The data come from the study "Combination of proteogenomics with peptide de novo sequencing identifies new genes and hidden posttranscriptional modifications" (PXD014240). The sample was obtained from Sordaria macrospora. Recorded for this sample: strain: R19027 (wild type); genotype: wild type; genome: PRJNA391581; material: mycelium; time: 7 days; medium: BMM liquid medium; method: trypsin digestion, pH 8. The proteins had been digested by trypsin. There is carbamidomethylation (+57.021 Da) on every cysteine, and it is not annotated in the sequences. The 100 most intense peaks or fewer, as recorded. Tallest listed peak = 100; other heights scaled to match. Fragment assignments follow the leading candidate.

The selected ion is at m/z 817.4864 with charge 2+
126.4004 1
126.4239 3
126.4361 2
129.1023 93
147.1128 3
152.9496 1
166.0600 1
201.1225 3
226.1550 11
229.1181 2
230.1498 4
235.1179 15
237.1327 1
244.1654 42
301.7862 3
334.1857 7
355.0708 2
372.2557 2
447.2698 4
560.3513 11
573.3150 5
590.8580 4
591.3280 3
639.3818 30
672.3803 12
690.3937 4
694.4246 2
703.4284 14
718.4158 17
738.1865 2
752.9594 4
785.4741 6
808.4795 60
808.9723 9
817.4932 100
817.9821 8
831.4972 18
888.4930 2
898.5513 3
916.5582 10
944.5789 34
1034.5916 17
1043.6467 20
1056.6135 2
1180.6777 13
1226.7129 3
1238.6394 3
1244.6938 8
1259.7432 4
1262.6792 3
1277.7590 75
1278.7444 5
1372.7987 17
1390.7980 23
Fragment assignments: y1-H2O 129.10; y12 1277.76; precursor-H2O++ 808.48; y2 244.17; y9 944.58; y12++ 639.38; b13 1390.80; y10 1043.65; y8 831.50; y7 718.42; b13-H2O 1372.80; internal-PH 235.12; y13++ 703.43; b6-H2O 672.38; y2-H2O 226.16; internal-PHVLI 560.35; b8 916.56; b12-H2O 1244.69; internal-PHV 334.19; b7-H2O 785.47; b5-H2O 573.32; y11++ 590.86; internal-TK 230.15; y14++ 752.96; y12-H2O 1259.74; b6 690.39; internal-PHVL 447.27; a2 201.12; y1 147.11; b5 591.33; b8-H2O 898.55; b10-H2O 1056.61; y13-H2O++ 694.42; b2 229.12; y3 372.26; internal-HV 237.13
Leading candidate: EVKPHVLIGTSTKPK (confidence 0.99)
Precursor error: +1.2 ppm | Share of listed intensity explained: 76% | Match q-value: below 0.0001 | Protein match: Malic enzyme (SMACR_00563, A0A8S9A138) | Position in protein: 395-409 | Protein's organism: Sordaria macrospora | Measured neutral mass: 1632.958 Da | Order not fixed by the main ion series: G9-T12